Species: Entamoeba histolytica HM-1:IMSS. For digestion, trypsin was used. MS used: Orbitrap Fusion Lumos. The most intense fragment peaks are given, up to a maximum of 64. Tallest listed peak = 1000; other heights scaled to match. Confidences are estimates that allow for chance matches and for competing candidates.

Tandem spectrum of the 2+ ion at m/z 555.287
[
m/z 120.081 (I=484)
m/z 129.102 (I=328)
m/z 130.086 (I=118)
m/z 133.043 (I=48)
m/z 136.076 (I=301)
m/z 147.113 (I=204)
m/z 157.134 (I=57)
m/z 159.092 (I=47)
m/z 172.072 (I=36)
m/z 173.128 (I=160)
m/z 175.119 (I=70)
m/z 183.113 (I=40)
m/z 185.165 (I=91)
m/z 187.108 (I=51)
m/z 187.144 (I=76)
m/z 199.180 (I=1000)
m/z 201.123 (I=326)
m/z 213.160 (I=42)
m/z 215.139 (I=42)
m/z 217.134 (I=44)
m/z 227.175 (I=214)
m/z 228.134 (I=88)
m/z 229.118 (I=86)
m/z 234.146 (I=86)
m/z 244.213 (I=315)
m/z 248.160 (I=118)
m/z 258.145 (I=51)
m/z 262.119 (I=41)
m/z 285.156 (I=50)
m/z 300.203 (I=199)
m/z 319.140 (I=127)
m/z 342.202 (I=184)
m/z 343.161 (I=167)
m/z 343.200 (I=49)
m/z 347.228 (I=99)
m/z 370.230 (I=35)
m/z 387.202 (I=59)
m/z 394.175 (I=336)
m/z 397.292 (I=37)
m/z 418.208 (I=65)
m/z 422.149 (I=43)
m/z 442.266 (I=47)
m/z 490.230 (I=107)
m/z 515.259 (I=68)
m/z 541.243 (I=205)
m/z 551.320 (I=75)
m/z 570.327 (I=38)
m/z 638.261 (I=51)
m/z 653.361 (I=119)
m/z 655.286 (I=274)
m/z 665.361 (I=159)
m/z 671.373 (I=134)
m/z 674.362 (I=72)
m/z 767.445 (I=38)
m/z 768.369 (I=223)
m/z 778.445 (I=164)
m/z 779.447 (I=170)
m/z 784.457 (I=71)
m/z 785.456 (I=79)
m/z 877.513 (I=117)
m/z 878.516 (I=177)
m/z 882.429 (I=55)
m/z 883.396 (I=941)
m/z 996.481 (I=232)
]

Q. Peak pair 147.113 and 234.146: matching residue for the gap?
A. The observed gap, 87.033, agrees with the residue mass of serine (S), 87.032.

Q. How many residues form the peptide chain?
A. The peptide is 9 residues long.

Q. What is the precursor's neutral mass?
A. That works out to 1108.559 Da: (m/z − 1.00728) × 2.

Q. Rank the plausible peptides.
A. LLDLNFC[Carbamidomethyl]SK (99%)

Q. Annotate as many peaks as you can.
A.
* 147.113 = y1
* 234.146 = y2
* 394.175 = y3
* 541.243 = y4
* 655.286 = y5
* 768.369 = y6
* 883.396 = y7
* 996.481 = y8
* 227.175 = b2
* 342.202 = b3
* 129.102 = y1-H2O
* 130.086 = y1-NH3
* 262.119 = y4-H2O^2+
* 638.261 = y5-NH3
* 319.140 = y5-H2O^2+
* 490.230 = y8-NH3^2+
* 551.320 = b5-H2O
* 199.180 = a2
* 201.123 = internal LD-CO
* 228.134 = internal LN
* 229.118 = internal LD
* 343.161 = internal DLN
* 422.149 = internal NFC[Carbamidomethyl]
* 120.081 = F immonium
* 133.043 = C(cam) immonium
Probably co-isolated: VKDVQTIVLNGFVTK, charge 3, m/z 554.33; its peaks: y2 248.160, b3 343.200, y3 347.228, b4 442.266, b5 570.327, y6 665.361, b6 671.373, y7 778.445, b7 784.457, y8 877.513